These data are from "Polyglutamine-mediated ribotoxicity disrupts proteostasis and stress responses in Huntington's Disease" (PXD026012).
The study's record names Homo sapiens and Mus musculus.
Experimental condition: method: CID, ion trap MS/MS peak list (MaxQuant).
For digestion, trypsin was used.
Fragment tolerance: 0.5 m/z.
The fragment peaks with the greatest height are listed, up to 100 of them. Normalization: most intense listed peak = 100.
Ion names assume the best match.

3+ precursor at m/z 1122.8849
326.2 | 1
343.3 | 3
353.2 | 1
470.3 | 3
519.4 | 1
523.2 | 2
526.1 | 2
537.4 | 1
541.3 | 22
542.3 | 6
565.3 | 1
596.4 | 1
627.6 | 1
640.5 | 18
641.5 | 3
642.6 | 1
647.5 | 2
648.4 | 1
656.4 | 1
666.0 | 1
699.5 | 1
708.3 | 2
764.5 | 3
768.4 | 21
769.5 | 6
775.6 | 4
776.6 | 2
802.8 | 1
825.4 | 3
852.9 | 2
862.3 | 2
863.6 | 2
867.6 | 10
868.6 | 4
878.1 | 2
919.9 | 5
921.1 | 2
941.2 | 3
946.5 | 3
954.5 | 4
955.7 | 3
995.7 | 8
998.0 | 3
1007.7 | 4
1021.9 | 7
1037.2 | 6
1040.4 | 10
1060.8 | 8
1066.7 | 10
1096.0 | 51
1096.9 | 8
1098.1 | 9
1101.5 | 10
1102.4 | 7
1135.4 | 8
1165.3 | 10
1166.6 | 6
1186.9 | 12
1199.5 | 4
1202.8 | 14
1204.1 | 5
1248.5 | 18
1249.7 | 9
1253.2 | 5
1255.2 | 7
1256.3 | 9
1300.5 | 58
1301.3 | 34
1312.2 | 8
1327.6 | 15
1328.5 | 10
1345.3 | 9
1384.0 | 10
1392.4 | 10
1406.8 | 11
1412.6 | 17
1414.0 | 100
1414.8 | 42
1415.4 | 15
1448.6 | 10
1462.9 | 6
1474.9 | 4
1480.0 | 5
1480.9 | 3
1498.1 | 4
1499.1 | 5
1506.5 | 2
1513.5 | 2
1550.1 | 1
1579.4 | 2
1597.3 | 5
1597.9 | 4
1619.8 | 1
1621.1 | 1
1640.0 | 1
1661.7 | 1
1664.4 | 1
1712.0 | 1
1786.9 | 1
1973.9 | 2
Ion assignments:
mz,ion
343.3,y3
541.3,y5
640.5,y6
768.4,y7
867.6,y8
995.7,y9
1066.7,y10
764.5,b6
1135.4,b9
1248.5,b10
1973.9,b16
1037.2,b17 2+
1101.5,b18 2+
1186.9,b20 2+
1300.5,b22 2+
1414.0,b24 2+
1327.6,b11-H2O
542.3,y5 isotope
641.5,y6 isotope
769.5,y7 isotope
868.6,y8 isotope
1249.7,b10 isotope
1328.5,b11-H2O isotope
Peptide call: [Acetyl]-MENM[Oxidation]AEEELLPLEKEEVEVAQVQVPTPAR (prob. 0.65); alternatively [Acetyl]-M[Oxidation]ENMAEEELLPLEKEEVEVAQVQVPTPAR (prob. 0.30)
Source protein: tRNA (guanine(27)-N(2))-dimethyltransferase (TRMT1L, Q7Z2T5) | Residues: 1-29 | Neutral mass: 3365.633 Da